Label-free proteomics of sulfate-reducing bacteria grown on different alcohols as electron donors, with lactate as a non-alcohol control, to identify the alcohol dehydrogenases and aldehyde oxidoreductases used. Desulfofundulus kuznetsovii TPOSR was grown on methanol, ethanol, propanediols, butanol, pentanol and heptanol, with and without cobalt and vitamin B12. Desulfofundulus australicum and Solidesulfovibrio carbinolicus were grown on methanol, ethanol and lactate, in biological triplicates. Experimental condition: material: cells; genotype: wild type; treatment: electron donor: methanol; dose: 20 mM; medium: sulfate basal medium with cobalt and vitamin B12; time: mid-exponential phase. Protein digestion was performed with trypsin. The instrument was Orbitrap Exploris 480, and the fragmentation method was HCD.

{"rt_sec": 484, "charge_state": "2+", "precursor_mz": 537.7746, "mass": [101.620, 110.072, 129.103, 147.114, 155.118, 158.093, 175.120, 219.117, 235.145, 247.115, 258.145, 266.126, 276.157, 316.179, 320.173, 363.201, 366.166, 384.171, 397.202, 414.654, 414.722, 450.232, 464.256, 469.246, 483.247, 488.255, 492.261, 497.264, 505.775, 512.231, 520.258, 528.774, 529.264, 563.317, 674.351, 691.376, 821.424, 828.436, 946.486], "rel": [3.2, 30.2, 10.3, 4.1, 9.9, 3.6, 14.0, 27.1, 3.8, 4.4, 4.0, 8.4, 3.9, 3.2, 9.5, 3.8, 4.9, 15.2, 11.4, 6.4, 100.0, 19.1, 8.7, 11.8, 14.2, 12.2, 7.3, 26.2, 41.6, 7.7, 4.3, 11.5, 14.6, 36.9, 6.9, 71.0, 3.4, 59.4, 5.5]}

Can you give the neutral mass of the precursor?
The calculation (m/z − 1.00728) × 2 returns 1073.535 Da.

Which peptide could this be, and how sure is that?
M[+15.9949]VHQLSSTR [confident]

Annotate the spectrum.
175.120: y1 +R; 363.201: y3 +ST; 450.232: y4 +S; 563.317: y5 +L; 691.376: y6 +Q; 828.436: y7 +H; 414.722: y7^2; 464.256: y8^2 +V; 247.115: b2 +M[+15.9949]V; 384.171: b3 +H; 512.231: b4 +Q; 158.093: y1-NH3; 674.351: y6-NH3; 320.173: b3-CH4SO; 219.117: a2; 505.775: parent-CH4SO^2; 528.774: parent-H2O^2; 529.264: parent-NH3^2; 266.126: internal-HQ; 110.072: H immonium

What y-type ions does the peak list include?
y1, y3, y4, y5, y6, y7 and y8.